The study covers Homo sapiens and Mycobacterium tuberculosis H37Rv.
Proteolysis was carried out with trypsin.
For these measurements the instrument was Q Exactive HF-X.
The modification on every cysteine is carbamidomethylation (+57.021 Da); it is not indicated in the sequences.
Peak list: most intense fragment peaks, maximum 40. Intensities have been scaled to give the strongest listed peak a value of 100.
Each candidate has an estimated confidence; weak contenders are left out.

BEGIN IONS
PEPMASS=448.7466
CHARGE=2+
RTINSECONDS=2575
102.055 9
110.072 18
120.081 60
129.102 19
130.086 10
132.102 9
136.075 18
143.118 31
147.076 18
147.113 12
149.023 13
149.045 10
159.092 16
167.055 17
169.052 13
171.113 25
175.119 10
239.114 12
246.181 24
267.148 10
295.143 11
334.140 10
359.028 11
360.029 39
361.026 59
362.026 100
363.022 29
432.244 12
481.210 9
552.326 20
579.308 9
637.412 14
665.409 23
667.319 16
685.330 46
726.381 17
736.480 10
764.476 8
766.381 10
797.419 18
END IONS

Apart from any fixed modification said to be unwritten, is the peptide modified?
None to report.

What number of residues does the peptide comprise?
Number of residues: 8.

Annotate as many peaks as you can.
120.081 = Imm-F, 129.102 = y1-18, 130.086 = y1-17, 143.118 = a2, 147.113 = y1, 171.113 = b2, 246.181 = y2, 334.140 = internal FAD, 432.244 = y4, 481.210 = internal FFAD, 579.308 = y5, 726.381 = y6, 797.419 = y7

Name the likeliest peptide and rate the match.
1) VAFFADVK (confidence 0.99)

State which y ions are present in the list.
y1, y2, y4, y5, y6 and y7.

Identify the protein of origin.
Conserved protein (Rv1194c, O05296, Mycobacterium tuberculosis), residues 305 to 312.